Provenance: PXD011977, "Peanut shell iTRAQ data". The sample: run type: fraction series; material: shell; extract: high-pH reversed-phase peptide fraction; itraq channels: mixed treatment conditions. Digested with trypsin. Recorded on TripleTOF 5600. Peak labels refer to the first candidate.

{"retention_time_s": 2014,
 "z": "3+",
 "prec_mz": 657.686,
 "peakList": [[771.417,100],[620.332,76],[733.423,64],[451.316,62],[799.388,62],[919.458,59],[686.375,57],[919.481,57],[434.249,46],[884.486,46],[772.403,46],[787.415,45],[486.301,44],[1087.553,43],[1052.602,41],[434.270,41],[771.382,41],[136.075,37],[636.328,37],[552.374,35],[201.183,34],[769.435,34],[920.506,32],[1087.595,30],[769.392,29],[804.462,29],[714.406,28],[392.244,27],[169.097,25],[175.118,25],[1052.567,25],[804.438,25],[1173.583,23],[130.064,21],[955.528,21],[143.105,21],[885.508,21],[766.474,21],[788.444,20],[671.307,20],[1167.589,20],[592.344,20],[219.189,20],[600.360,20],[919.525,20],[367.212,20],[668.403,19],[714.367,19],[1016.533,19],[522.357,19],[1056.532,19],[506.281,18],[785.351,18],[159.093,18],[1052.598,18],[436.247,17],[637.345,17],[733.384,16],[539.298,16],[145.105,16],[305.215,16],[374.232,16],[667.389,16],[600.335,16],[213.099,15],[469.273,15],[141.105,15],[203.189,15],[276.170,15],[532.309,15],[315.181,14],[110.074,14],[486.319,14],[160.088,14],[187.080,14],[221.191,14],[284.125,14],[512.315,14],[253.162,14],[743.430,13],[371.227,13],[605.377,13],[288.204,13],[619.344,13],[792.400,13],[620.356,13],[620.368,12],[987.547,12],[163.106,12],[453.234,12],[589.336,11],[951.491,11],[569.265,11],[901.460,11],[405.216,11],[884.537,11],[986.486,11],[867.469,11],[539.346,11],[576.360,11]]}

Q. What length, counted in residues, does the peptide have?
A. The peptide is 15 residues long.

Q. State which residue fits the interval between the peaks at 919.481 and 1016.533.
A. A residue mass of 97.053, that of proline (P), matches the observed gap of 97.052.

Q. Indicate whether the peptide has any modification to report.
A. Yes. Modification(s): an iTRAQ 8-plex tag on the N-terminus.

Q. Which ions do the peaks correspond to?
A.
175.118	y1 +R
288.204	y2 +L
486.301	y4 +PT
600.335	y5 +N
771.417	y7 +GN
884.486	y8 +I
955.528	y9 +A
1052.598	y10 +P
1167.589	y11 +D
434.249	b1 +(+304.21)-E
620.332	b2 +W
733.423	b3 +L
804.462	b4 +A
919.481	b5 +D
1016.533	b6 +P
1087.553	b7 +A
469.273	y4-NH3
867.469	y8-NH3
901.460	b5-H2O
592.344	a2
284.125	internal ADP
159.093	imm(W)

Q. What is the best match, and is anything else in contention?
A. (+304.21)-EWLADPAIGNNPTLR (99%)

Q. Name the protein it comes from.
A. Coatomer subunit epsilon (Ahy_Scaffold6g107954, A0A444WP95), residues 93 to 107; the same sequence is also encoded elsewhere (other genes: 1).

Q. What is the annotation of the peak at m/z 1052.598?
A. The ion observed at m/z 1052.598 is y10. It represents the last 10 residues (PAIGNNPTLR), charge 1+.